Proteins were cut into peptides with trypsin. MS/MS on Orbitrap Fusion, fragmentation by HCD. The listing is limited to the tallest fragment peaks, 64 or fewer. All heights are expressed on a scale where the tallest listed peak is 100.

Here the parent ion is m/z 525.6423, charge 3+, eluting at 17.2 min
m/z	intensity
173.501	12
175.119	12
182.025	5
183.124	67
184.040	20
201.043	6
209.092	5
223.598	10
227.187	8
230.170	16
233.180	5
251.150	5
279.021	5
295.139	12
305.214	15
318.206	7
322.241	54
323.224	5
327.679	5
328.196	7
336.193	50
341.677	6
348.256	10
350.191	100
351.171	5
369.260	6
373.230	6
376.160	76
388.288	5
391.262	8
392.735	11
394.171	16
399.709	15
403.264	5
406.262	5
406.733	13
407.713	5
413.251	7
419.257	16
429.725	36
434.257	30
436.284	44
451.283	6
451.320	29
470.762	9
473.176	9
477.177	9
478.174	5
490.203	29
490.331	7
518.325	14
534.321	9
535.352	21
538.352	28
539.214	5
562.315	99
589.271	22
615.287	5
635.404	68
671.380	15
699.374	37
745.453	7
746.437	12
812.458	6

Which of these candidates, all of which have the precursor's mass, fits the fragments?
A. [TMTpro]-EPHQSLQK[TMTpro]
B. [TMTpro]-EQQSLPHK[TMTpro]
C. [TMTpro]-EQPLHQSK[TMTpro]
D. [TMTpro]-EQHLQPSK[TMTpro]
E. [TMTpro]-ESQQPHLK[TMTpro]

D ([TMTpro]-EQHLQPSK[TMTpro]).

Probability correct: 0.99
Peak labels:
b3^2 350.191
b2 562.315
y3 635.404
b3 699.374
b1 434.257
y1 451.320
y2 538.352
whole tag 305.214
a3 671.380
b4^2 406.733
y4-NH3 746.437
a2 534.321
b5^2 470.762
y4-H2O 745.453
y3^2 318.206
b3-NH3^2 341.677
b4 812.458
y4-H2O^2 373.230
a1 406.262
int. HL 251.150